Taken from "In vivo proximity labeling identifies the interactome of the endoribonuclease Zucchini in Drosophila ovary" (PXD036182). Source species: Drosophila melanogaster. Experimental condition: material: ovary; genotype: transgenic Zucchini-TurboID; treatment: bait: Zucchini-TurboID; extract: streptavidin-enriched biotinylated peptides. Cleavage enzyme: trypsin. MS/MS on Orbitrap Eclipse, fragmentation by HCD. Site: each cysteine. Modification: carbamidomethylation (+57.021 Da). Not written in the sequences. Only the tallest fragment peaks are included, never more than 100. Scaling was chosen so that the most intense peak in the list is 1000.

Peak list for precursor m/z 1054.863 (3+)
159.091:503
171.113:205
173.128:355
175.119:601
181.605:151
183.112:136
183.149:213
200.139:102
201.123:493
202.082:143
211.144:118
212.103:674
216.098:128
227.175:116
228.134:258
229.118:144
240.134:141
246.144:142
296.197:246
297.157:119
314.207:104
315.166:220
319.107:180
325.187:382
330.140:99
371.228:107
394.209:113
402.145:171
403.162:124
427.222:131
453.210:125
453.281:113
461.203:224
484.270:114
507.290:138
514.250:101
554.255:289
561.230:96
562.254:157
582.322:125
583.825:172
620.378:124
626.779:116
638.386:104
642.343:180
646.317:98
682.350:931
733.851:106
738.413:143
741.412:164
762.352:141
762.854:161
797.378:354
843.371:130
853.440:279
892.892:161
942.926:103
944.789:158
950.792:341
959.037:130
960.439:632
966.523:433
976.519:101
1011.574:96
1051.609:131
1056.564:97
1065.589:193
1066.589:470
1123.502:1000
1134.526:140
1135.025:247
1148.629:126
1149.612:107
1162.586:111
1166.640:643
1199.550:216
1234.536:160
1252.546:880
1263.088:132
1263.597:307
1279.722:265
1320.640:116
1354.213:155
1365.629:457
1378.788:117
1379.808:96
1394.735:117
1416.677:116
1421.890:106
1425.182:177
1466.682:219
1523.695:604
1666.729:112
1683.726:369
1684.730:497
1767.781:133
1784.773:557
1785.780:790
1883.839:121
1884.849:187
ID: LSLPNIKEGVDIVTCGTLEYYDKTYDR
How sure: secure
PTMs: only the fixed ones
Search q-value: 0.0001
Stretches of unproven order: L1-S2, P4-I6, K7-E8, G9-V10, Y25-D26
Fragment assignments:
m/z 1123.502: y8+
m/z 682.350: y5+
m/z 1252.546: y9+
m/z 1785.780: y14+ 13C
m/z 212.103: int(PN)
m/z 1166.640: b11+
m/z 960.439: y7+
m/z 1523.695: y12+
m/z 175.119: y1+
m/z 1784.773: y14+
m/z 1684.730: y13+ 13C
m/z 201.123: b2+
m/z 1365.629: y10+
m/z 325.187: int(LPN)
m/z 1683.726: y13+
m/z 173.128: a2+
m/z 797.378: y6+
m/z 1263.597: y21++ 13C
m/z 554.255: y4+
m/z 1279.722: b12+
m/z 228.134: int(NI)
m/z 1135.025: y19++ 13C
m/z 296.197: b3-H2O+
m/z 315.166: int(KEG)
m/z 1466.682: y11+
m/z 183.149: int(LP-CO)
m/z 1884.849: y15+ 13C
m/z 319.107: int(TCG)
m/z 1425.182: y24++
m/z 583.825: b11++
m/z 762.854: y12++ 13C
m/z 892.892: y14++
m/z 1234.536: y9-H2O+
m/z 562.254: y8++
m/z 229.118: int(DI)
m/z 762.352: y12++
m/z 1134.526: y19++
m/z 507.290: b5-H2O+
m/z 183.112: b2-H2O+
m/z 1263.088: y21++
m/z 1051.609: b10+
m/z 1148.629: b11-H2O+
m/z 453.210: y3+
m/z 582.322: int(PNIKE)
m/z 620.378: b6-H2O+
m/z 1883.839: y15+
m/z 297.157: int(KEG-H2O)
m/z 211.144: int(LP)
m/z 1378.788: b13+
m/z 1416.677: y24-NH3++
m/z 626.779: y9++
m/z 453.281: int(PNIK)
m/z 1149.612: b11-NH3+
m/z 371.228: int(IKE)
m/z 314.207: b3+
m/z 638.386: b6+
m/z 200.139: int(NI-CO)